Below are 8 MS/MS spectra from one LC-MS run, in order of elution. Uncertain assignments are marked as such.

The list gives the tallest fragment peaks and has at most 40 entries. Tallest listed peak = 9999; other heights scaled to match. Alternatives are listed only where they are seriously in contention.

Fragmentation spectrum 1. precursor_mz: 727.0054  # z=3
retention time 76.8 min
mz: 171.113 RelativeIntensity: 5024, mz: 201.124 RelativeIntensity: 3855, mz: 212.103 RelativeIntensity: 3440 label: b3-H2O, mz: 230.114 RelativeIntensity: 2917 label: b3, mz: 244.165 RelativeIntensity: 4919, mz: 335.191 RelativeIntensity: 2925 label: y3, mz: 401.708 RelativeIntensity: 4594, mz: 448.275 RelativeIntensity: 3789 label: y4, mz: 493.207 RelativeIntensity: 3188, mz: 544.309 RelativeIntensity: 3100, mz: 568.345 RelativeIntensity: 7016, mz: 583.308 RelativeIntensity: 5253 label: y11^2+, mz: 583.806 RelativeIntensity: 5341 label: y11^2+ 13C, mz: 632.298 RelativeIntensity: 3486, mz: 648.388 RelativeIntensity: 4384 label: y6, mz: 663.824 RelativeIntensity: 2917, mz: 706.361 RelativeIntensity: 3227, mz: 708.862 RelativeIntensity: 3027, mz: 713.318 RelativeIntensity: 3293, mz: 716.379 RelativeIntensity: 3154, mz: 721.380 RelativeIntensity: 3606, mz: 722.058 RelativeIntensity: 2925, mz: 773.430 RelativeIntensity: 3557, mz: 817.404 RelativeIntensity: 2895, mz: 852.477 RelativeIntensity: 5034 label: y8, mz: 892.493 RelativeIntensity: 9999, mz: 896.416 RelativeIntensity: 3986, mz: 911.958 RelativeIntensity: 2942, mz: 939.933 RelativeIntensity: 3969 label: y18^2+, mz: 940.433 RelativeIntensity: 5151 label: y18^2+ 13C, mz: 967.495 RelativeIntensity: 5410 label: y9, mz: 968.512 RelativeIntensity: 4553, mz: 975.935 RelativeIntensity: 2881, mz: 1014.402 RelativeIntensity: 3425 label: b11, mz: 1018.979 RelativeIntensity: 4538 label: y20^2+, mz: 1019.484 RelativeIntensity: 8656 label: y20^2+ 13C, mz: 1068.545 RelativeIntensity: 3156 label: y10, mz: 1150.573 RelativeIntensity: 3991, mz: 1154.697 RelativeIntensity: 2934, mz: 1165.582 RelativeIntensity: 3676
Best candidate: AASADSTTEGTPTDGFTVLSTK + a sodium ion in place of a proton (+21.982 Da) (site open), probability 40%
Precursor neutral mass: 2177.994 Da

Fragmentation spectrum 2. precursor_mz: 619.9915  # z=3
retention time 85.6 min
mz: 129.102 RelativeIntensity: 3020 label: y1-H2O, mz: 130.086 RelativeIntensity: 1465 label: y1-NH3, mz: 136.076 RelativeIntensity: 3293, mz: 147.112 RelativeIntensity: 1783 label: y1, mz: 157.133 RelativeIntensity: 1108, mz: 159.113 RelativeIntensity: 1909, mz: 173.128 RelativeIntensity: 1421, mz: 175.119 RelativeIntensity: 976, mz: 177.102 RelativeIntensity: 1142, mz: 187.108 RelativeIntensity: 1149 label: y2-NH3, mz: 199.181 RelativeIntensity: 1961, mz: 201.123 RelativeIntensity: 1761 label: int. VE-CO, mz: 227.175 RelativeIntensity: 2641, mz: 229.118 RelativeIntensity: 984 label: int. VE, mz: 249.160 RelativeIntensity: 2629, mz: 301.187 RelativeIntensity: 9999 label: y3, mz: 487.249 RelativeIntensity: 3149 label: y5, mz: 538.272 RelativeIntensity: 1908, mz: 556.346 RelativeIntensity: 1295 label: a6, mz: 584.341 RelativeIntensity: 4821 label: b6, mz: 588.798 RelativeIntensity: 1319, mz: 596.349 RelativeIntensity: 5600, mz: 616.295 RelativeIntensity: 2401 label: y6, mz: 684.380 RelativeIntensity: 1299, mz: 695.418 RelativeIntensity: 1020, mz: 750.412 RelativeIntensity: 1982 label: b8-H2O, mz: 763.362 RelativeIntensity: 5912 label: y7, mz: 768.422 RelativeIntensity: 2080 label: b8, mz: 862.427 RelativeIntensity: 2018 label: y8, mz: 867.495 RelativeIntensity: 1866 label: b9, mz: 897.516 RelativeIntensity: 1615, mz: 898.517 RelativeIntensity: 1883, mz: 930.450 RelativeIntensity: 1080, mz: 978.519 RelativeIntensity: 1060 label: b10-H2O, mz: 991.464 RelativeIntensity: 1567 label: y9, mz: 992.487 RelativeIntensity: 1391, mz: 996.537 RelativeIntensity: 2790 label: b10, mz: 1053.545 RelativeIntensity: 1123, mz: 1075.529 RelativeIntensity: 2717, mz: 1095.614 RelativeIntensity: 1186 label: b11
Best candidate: KVGDAIPSVEVFEGEPGK, probability 99%
Chemical formula: C83H132N20O28 | Theoretical neutral mass: 1856.9520 Da | Precursor mass error: +0.4 ppm | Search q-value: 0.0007 | Precursor neutral mass: 1856.953 Da

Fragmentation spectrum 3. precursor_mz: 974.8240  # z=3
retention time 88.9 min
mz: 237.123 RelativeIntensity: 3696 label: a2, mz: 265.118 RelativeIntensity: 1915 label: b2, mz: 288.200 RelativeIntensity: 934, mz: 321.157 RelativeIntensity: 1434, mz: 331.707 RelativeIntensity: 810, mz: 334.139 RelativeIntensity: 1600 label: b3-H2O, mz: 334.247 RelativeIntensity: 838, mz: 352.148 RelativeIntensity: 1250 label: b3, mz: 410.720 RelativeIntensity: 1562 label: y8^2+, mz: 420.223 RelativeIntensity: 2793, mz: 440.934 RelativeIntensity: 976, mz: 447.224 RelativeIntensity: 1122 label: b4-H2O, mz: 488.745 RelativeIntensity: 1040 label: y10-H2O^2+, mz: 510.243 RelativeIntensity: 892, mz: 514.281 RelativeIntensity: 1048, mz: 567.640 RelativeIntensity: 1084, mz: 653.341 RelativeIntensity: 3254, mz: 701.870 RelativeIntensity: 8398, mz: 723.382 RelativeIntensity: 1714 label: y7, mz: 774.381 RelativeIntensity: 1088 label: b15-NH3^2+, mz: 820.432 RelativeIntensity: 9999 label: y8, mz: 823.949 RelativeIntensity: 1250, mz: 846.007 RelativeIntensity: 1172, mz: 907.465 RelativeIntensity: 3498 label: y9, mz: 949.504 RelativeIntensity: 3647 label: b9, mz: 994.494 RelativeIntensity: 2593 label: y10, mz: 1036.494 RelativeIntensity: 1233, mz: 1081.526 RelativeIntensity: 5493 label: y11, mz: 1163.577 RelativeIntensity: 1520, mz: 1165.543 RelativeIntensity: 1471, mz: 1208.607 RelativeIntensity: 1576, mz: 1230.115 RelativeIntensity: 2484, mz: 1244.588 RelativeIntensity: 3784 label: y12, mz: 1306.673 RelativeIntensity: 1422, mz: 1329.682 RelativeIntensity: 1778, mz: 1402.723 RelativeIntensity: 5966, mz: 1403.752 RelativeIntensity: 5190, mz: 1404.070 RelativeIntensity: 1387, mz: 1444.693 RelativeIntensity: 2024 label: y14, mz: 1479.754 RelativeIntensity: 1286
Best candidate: TYSLGSALRPSTSRSLYSSSPGGAYVTR via the M+1 peak, probability 90%
Chemical formula: C126H201N37O43 | Theoretical neutral mass: 2920.4679 Da | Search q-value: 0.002 | Precursor neutral mass: 2921.450 Da (M+1 peak)

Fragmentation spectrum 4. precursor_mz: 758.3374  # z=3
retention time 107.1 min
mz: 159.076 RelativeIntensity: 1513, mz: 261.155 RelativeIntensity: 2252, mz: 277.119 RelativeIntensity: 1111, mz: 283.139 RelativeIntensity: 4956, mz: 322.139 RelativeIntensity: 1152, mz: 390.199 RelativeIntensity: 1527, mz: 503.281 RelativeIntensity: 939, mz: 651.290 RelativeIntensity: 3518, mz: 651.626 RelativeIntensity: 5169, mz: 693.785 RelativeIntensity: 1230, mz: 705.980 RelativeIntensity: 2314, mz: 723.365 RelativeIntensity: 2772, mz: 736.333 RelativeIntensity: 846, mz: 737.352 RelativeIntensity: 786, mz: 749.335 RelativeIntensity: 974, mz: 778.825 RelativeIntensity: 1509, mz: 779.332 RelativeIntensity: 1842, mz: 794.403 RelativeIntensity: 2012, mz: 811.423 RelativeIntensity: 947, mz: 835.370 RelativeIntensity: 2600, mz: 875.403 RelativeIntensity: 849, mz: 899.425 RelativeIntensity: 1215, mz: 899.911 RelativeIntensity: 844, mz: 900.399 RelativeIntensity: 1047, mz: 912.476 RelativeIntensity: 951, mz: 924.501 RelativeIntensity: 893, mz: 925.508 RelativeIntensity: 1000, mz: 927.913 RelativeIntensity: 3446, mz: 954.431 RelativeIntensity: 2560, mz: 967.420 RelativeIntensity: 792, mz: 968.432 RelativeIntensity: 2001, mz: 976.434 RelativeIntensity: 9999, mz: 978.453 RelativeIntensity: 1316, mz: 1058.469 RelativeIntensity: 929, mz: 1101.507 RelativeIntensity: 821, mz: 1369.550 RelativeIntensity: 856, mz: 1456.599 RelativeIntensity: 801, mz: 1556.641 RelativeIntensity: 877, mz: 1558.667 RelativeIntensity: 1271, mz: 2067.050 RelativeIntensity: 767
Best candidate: unassigned
Precursor neutral mass: 2271.990 Da

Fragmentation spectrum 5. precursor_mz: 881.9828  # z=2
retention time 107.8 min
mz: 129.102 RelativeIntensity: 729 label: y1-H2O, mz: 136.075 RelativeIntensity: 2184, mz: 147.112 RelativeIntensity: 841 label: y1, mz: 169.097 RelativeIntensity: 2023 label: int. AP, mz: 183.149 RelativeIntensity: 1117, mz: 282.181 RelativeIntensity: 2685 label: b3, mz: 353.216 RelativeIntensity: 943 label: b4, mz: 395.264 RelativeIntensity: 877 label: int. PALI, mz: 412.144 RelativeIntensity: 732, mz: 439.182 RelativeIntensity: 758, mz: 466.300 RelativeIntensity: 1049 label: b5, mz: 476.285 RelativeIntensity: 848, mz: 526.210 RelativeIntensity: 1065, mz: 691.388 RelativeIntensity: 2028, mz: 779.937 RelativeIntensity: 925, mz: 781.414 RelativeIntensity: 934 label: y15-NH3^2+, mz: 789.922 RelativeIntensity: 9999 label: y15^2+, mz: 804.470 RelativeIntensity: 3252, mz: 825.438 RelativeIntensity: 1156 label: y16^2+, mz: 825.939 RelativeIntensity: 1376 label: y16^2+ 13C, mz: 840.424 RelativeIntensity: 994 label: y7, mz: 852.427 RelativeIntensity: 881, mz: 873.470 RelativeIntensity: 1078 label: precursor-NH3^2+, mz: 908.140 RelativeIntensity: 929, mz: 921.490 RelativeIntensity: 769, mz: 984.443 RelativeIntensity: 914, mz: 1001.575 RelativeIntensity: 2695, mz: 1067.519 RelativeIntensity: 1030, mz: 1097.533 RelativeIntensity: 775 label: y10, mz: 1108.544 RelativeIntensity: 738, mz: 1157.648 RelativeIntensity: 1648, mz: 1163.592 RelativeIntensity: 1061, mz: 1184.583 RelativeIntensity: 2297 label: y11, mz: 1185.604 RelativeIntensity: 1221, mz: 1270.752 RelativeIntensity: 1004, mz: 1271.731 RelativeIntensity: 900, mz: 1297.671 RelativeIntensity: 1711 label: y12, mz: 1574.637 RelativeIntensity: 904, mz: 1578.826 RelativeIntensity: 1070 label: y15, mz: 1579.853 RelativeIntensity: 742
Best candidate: IAPALISSGISVVEQEK plus a sodium ion in place of a proton (+21.982 Da), site not determined, probability 90%
Precursor neutral mass: 1761.951 Da

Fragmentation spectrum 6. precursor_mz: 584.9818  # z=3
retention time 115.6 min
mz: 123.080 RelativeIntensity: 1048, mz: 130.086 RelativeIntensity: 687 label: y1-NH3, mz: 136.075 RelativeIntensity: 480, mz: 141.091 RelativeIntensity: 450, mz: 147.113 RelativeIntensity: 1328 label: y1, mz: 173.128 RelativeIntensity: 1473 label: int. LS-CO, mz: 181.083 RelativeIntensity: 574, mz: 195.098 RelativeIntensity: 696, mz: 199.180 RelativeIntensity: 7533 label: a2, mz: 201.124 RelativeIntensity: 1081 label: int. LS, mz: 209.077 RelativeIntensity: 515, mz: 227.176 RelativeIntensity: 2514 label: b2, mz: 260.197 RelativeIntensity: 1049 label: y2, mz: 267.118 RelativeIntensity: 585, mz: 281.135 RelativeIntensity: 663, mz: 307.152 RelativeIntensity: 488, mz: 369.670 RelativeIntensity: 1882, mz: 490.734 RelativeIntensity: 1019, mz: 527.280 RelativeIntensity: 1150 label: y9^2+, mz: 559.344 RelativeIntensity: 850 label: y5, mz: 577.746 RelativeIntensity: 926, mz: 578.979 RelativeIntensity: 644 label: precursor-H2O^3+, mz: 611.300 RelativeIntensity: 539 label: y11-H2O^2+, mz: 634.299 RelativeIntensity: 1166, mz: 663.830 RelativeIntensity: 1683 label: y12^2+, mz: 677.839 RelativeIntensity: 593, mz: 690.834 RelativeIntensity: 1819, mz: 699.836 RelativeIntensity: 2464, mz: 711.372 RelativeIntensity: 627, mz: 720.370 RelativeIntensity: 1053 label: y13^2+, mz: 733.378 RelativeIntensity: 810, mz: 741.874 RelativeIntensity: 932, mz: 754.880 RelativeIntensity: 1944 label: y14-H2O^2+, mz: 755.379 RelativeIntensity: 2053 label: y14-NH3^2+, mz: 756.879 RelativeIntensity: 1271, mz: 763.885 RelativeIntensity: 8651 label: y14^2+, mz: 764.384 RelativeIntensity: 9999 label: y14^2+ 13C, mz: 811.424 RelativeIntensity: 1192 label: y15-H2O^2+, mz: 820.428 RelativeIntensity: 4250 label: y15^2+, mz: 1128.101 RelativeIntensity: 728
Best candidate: ILSISADIETIGEILK with a calcium ion in place of two protons (+37.947 Da) (unlocalised), probability 90%
Precursor neutral mass: 1751.924 Da

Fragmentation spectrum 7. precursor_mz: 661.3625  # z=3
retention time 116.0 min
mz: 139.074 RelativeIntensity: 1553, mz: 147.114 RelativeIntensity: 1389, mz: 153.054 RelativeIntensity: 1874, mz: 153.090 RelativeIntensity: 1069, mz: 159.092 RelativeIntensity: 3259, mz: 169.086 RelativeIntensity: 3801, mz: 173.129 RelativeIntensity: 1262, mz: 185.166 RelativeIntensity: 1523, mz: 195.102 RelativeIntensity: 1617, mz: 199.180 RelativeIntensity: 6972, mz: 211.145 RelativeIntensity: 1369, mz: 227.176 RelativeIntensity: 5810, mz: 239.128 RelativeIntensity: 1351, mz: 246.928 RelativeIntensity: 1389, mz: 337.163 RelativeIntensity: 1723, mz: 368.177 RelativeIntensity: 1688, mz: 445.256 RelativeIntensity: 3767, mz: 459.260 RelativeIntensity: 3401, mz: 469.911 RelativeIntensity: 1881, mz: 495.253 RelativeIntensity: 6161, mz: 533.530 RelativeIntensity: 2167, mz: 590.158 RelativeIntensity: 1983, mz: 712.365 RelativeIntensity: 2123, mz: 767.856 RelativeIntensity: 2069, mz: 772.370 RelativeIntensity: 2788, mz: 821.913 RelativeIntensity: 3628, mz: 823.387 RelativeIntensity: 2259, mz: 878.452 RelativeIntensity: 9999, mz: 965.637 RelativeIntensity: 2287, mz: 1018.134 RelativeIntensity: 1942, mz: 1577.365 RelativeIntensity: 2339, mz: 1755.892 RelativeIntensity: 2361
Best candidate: no confident match
Precursor neutral mass: 1981.066 Da

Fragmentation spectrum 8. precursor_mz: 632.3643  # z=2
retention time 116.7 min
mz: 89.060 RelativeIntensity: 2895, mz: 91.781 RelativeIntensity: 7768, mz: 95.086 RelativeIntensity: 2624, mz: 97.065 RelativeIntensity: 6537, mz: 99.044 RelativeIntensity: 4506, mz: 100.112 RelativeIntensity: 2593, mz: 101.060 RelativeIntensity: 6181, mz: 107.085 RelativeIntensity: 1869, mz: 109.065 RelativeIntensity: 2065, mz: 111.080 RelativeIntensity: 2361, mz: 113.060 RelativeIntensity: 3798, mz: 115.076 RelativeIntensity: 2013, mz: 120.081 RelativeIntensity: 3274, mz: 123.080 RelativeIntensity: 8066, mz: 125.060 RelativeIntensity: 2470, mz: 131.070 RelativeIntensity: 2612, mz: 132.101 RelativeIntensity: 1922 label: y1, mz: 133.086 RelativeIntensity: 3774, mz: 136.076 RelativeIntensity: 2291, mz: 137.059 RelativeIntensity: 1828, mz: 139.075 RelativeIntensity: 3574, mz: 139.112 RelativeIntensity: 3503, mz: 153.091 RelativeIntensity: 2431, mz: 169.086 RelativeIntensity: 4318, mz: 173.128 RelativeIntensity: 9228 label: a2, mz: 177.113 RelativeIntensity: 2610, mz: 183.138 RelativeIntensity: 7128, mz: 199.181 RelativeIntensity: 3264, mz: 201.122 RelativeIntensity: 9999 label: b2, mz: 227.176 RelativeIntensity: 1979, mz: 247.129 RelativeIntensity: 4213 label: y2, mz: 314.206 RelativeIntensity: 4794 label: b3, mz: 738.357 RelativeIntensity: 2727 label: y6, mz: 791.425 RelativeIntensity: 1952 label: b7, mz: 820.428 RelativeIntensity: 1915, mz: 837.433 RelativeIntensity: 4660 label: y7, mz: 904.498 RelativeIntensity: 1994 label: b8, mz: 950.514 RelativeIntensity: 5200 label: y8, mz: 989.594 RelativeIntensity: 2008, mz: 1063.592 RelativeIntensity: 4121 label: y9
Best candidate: SLLLVDQLIDL and a sodium ion in place of a proton (+21.982 Da), position not fixed by the fragments, probability 90%
Precursor neutral mass: 1262.714 Da

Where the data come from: Sample organism: Mus musculus. Recorded for this sample: material: retina; genotype: Pde6b rd10 homozygous; health: retinitis pigmentosa model; time: postnatal day 38; setting: dark rearing to postnatal day 28, then cyclic light rearing for 9 days; sex: male. The proteins had been digested by trypsin. The instrument was Q Exactive, and the fragmentation method was HCD.